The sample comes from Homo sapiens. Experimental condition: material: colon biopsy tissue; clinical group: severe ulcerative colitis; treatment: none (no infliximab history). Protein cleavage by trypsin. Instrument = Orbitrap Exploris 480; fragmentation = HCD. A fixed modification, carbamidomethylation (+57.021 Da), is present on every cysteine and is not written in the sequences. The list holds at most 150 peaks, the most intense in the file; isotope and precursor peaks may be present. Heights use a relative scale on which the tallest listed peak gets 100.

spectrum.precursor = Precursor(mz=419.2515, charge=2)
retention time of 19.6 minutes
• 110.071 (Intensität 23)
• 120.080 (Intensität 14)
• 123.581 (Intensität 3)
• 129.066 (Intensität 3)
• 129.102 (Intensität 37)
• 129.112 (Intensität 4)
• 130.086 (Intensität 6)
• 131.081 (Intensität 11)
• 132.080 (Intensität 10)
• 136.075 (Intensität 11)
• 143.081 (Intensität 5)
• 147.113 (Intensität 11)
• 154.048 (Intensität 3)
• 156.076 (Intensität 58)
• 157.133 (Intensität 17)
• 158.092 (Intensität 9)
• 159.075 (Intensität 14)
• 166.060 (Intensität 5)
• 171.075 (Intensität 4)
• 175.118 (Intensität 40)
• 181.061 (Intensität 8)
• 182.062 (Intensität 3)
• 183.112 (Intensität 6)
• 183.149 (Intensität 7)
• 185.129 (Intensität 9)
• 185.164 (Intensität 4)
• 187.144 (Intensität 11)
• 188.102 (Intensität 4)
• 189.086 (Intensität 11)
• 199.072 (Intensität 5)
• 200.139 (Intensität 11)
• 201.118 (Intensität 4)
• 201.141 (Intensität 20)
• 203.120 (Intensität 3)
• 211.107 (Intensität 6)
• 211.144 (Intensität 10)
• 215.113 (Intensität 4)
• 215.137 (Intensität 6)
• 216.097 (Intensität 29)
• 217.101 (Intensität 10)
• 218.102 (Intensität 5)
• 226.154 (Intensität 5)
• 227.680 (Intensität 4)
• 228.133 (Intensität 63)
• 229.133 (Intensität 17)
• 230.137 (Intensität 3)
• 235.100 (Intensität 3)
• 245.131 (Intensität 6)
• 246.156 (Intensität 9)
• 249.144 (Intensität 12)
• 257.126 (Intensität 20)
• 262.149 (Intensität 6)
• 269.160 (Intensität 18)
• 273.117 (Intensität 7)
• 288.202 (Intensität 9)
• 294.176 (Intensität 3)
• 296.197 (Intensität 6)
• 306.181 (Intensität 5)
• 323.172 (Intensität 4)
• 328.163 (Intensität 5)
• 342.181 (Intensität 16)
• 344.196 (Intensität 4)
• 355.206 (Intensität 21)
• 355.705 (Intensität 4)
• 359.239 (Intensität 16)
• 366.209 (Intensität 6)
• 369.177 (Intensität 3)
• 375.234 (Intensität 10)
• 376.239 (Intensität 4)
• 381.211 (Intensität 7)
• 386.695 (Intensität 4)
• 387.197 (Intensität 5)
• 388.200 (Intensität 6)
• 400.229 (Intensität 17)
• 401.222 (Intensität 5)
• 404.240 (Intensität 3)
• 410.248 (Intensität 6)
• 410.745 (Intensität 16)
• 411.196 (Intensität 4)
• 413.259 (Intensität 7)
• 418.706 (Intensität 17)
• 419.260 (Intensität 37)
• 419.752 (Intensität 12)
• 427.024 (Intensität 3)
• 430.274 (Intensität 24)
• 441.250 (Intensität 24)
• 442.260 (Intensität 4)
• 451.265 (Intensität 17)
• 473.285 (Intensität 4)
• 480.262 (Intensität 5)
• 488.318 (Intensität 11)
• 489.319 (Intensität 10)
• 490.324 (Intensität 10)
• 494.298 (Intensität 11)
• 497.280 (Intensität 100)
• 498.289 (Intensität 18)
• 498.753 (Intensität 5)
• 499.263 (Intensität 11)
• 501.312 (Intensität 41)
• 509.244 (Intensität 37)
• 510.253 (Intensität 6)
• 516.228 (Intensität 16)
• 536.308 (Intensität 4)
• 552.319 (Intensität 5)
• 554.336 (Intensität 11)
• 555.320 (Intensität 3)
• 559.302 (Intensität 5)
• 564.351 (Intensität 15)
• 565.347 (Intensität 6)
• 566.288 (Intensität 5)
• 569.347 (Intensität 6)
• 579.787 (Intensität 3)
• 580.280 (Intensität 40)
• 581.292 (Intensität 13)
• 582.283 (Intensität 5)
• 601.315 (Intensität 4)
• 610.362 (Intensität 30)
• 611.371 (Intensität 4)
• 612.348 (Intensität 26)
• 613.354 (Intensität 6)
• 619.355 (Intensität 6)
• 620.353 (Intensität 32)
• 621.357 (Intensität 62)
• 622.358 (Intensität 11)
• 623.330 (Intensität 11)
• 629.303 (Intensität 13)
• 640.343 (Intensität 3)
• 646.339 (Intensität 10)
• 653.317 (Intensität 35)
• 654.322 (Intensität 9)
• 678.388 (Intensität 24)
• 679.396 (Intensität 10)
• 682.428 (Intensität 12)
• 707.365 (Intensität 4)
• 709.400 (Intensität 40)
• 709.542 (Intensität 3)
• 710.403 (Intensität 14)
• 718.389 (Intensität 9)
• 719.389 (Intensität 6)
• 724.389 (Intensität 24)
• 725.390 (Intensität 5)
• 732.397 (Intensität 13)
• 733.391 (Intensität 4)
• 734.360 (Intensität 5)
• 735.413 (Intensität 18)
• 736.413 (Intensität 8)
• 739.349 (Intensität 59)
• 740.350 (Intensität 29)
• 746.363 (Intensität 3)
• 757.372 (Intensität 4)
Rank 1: KPLMVIH
Reliability: 95%
Chemical formula: C39H68N10O8S | Calculated monoisotopic mass: 836.4942 Da | Source protein: Anterior gradient protein 3 (AGR3, Q8TD06) | Organism: Homo sapiens | Observed mass: 836.488 Da
Marked peaks: immonium H (110.071), y1 (156.076), b2 (226.154), y2 (269.160), y6^2 (355.206), y6^2 13C (355.705), precursor-18^2 (410.248), precursor-17^2 (410.745), y4 (499.263), b5-17 (552.319), b5 (569.347), y5 (612.348), y5 13C (613.354), b6 (682.428), y6 (709.400), y6 13C (710.403)